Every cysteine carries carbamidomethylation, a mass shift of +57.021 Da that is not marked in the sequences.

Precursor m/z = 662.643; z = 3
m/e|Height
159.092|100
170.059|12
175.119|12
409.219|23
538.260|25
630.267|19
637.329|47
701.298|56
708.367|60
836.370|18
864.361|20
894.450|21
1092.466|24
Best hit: RGDWDAYLDWAVESFR (99%)
Backbone bonds with an ion: 9 of 15 | Protein's organism: Caulobacter vibrioides | Order not fixed by the main ion series: R1-D5, L8-D9, S14-F15
Annotation:
159.092  Imm-W
175.119  y1
409.219  y3
538.260  y4
630.267  b5
637.329  y5
701.298  b6
708.367  y6
836.370  a7
864.361  b7
894.450  y7
1092.466  b9

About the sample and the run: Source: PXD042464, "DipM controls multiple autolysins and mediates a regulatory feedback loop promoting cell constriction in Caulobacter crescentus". Sample organism: Caulobacter vibrioides. Sample details: strain: NA1000 derivative; material: cells; extract: anti-FLAG co-immunoprecipitation after formaldehyde crosslinking. The protease here was trypsin. Instrument and fragmentation method: Q Exactive Plus, HCD.